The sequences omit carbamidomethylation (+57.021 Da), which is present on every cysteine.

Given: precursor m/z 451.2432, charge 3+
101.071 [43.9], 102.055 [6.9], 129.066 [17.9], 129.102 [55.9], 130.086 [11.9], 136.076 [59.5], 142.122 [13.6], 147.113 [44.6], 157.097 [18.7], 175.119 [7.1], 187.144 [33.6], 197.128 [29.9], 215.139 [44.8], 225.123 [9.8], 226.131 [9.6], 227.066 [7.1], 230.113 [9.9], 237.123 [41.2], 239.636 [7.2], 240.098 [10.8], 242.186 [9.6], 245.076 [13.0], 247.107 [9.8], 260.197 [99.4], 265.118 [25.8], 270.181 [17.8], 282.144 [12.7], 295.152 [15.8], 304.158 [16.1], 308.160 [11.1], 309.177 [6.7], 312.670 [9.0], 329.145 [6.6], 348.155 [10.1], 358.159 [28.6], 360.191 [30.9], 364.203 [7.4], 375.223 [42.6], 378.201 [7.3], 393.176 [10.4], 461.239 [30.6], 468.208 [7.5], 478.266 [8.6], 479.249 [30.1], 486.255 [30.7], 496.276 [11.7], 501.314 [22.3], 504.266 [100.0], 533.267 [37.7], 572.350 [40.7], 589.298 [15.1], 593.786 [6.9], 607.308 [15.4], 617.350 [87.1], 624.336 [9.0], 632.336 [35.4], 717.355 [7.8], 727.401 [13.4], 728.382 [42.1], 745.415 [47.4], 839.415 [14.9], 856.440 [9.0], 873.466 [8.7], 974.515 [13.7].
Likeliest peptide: LTYTQQLEDLK (prob. 0.99)
Calculated mass: 1350.7031 Da; Precursor mass error: +3.5 ppm; Share of listed intensity explained: 74%; Bond coverage: 9 of 10; Residues the ladder does not order: L1-T2
Ion assignments: 101.071 imm(Q), 102.055 imm(E), 129.102 y1-H2O+, 130.086 y1-NH3+, 136.076 imm(Y), 147.113 y1+, 187.144 a2+, 197.128 b2-H2O+, 215.139 b2+, 227.066 ED-H2O internal, 230.113 TQ internal, 237.123 TY-CO internal, 242.186 y2-H2O+, 245.076 ED internal, 247.107 TY-H2O internal, 260.197 y2+, 265.118 TY internal, 309.177 y5++, 358.159 LED internal, 360.191 b3-H2O+, 364.203 y6-H2O++, 375.223 y3+, 378.201 b3+, 393.176 YTQ internal, 461.239 b4-H2O+, 479.249 b4+, 486.255 y4-H2O+, 504.266 y4+, 589.298 b5-H2O+, 607.308 b5+, 617.350 y5+, 717.355 b6-H2O+, 727.401 y6-H2O+, 728.382 y6-NH3+, 745.415 y6+, 856.440 y7-NH3+, 873.466 y7+, 974.515 y8+

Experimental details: The sample under study is from Homo sapiens. Sample conditions: clinical group: histologically normal; time: adult; material: heart; extract: basic reversed-phase peptide fractionation; method: basic reversed-phase fractionation, LTQ Orbitrap Velos; fraction: 02. Protein cleavage by trypsin. The data were collected using HCD fragmentation.